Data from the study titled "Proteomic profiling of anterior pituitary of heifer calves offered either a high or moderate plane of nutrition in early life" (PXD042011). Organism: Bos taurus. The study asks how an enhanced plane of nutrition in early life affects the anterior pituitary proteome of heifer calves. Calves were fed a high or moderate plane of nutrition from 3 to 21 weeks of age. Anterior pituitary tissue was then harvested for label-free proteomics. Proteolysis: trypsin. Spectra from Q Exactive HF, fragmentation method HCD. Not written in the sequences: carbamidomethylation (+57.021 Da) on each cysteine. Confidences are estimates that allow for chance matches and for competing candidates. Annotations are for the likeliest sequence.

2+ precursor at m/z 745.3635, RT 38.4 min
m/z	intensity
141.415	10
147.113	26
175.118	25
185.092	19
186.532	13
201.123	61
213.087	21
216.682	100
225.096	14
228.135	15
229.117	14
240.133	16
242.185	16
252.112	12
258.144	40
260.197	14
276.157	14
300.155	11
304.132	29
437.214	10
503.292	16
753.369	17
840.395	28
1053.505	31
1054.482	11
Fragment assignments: y1 175.12; y6 753.37; y7 840.40; y9 1053.51; b2 229.12; b3 300.16; b4 437.21; b10 1054.48; a2 201.12
Top hit: DLAHNVSPGYNFR
Estimated confidence: 0.99
Mods: none; Theoretical neutral mass: 1488.7110 Da; Error: +1.0 ppm; Share of listed intensity explained: 36%; Species: Bos taurus; Measured neutral mass: 1488.712 Da; Order not fixed by the main ion series: D1-L2, N5-V6, P8-Y10, N11-F12